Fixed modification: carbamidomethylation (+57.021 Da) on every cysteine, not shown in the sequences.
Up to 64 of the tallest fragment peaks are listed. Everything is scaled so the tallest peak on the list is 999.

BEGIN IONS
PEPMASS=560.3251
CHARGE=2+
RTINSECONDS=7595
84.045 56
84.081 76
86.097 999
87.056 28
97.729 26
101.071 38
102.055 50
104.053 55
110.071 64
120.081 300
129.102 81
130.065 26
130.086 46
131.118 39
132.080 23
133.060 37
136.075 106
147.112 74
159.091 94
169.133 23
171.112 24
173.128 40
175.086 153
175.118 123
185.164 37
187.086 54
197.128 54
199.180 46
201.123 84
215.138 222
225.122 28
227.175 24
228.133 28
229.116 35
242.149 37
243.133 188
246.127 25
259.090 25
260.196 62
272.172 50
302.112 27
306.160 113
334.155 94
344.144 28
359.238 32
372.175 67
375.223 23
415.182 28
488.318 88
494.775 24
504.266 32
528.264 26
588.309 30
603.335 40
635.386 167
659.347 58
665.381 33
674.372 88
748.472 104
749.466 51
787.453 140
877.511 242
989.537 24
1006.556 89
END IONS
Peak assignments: 175.12 = y1 | 488.32 = y4 | 635.39 = y5 | 748.47 = y6 | 877.51 = y7 | 1006.56 = y8 | 243.13 = b2 | 372.18 = b3 | 989.54 = y8-NH3 | 494.78 = y8-H2O++ | 225.12 = b2-H2O | 215.14 = a2 | 173.13 = int. SI-CO | 199.18 = int. II-CO | 201.12 = int. SI | 227.18 = int. II | 259.09 = int. EE | 84.05 = E-H2O immonium | 86.10 = L/I immonium | 102.06 = E immonium | 120.08 = F immonium
Possible sequences:
  IEELFSIIR (99%)
Chemical formula: C52H86N12O15
Monoisotopic mass: 1118.6336 Da
Error: +1.9 ppm
Explained intensity: 57%
Bond coverage: 6 of 8
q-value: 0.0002
Protein match: Anaphase-promoting complex subunit 2 (Anapc2, Q8BZQ7)
Organism: Mus musculus
Observed mass: 1118.636 Da
Residues whose order the peaks leave open: S6-I8
Looks chimeric with: FWLAVEDLK (2+, m/z 560.81): 147.11 = y1 | 260.20 = y2 | 334.16 = b2 | 375.22 = y3 | 504.27 = y4 | 603.34 = y5 | 674.37 = y6 | 787.45 = y7

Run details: The sample derives from Mus musculus. Conditions of this sample: material: whole brain; genotype: wild type (Grb2 fl/fl control). The digesting enzyme was trypsin. How were the spectra acquired? On Q Exactive Plus, using HCD.